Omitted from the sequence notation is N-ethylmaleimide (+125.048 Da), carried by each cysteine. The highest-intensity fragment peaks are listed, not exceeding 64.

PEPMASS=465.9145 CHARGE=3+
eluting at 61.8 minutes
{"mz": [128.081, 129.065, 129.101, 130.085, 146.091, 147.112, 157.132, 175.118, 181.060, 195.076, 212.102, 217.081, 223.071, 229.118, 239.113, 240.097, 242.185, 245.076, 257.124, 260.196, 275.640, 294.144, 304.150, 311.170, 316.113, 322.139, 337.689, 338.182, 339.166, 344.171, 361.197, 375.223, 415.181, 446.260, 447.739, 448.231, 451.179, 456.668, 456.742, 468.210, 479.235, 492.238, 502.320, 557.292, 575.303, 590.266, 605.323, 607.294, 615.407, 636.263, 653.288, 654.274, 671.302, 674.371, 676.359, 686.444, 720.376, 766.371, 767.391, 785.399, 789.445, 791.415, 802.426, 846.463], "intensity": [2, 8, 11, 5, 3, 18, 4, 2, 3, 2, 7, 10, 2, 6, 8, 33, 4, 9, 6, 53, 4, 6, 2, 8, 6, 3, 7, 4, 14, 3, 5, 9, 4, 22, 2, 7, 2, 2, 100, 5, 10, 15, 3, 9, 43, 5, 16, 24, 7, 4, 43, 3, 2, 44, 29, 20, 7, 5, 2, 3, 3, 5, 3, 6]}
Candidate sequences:
  HLNNAGIALMWR - 99%
Modifications: none
Elemental formula: C62H98N20O15S
Calculated mass: 1394.7241 Da
Mass error: -1.8 ppm
Intensity explained: 19%
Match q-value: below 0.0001
Measured neutral mass: 1394.722 Da
Cleavage: one end was not made by the enzyme
Order not fixed by the main ion series: H1-N4
Fragment matches:
y1+ 175.12
y2+ 361.20
y3+ 492.24
y4+ 605.32
y5+ 676.36
y6+ 789.45
y7+ 846.46
b4+ 479.24
b5++ 275.64
b6+ 607.29
b6++ 304.15
b7+ 720.38
b8+ 791.42
y2-NH3+ 344.17
b6-NH3+ 590.27

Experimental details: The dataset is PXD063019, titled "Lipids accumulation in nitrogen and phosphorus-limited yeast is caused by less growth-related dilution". The study's record names Yarrowia lipolytica and Rhodotorula toruloides. Sample conditions: strain: IFO0880; material: cells; method: label-free data-dependent acquisition, Orbitrap Fusion Lumos. Digestion was done with trypsin. The method of fragmentation was HCD.